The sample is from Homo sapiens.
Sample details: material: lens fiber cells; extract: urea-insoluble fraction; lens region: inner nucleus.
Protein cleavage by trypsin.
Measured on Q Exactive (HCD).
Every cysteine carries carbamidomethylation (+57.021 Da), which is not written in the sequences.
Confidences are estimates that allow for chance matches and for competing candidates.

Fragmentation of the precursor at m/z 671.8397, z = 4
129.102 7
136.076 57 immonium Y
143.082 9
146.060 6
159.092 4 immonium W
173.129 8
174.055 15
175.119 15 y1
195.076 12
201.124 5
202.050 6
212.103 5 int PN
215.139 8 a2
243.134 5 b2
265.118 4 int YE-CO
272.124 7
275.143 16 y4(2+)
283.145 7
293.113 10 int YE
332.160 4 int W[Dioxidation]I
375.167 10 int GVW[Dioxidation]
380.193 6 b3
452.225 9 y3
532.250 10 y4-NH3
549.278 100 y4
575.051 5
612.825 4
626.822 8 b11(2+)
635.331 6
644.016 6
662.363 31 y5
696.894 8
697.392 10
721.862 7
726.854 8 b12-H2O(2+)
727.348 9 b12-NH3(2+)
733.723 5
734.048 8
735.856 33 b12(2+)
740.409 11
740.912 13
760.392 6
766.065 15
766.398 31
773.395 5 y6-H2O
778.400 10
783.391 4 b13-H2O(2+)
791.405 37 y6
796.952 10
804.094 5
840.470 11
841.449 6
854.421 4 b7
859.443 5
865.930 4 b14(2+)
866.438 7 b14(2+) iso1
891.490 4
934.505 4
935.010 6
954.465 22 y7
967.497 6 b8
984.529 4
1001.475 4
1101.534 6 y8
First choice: EIHSCKVLEGVW[Dioxidation]IFYELPNYR
Posterior probability: 90%
Competing matches: none in contention
Modifications: dioxidation on W12 | Calculated mass: 2683.3105 Da | Precursor error: +7.2 ppm | Matched intensity: 61% | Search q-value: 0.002 | Neutral mass: 2683.330 Da | Residues whose order the peaks leave open: E1-I2, S4-V7, E9-V11, N19-Y20